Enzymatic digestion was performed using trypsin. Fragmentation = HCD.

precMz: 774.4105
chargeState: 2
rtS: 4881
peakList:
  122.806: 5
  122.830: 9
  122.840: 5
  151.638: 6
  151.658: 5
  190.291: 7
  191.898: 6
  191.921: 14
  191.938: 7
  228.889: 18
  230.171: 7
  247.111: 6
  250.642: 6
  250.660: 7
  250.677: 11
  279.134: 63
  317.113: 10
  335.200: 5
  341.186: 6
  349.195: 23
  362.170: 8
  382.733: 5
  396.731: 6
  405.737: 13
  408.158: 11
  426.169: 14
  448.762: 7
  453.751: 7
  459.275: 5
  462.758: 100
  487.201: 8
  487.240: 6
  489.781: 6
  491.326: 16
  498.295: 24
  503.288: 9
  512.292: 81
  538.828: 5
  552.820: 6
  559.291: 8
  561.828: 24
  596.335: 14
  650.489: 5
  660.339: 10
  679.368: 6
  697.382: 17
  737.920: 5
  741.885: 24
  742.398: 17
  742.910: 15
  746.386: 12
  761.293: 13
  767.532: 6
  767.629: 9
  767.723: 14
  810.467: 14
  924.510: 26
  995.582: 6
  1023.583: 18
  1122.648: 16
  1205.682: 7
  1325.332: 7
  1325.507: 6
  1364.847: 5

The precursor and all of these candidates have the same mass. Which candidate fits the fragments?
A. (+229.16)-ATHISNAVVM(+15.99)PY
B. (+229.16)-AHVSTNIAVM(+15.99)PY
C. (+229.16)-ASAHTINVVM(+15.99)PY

C
Counting the matched b and y ions gives 8 for A, 6 for B and 13 for C.

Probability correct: 0.99
Ions assigned: intact tag 230.171, internal-VM(+15.99) 247.111, y(2) 279.134, y(3)-CH4SO 362.170, b(6)-H2O 2+ 396.731, b(6) 2+ 405.737, y(3)-H2O 408.158, y(3) 426.169, b(7)-H2O 2+ 453.751, b(3) 459.275, b(7) 2+ 462.758, b(8)-H2O 2+ 503.288, b(8) 2+ 512.292, b(9)-H2O 2+ 552.820, b(9) 2+ 561.828, b(4) 596.335, b(5)-H2O 679.368, b(5) 697.382, b(6) 810.467, b(7) 924.510, a(8) 995.582, b(8) 1023.583, b(9) 1122.648, b(10)-CH4SO 1205.682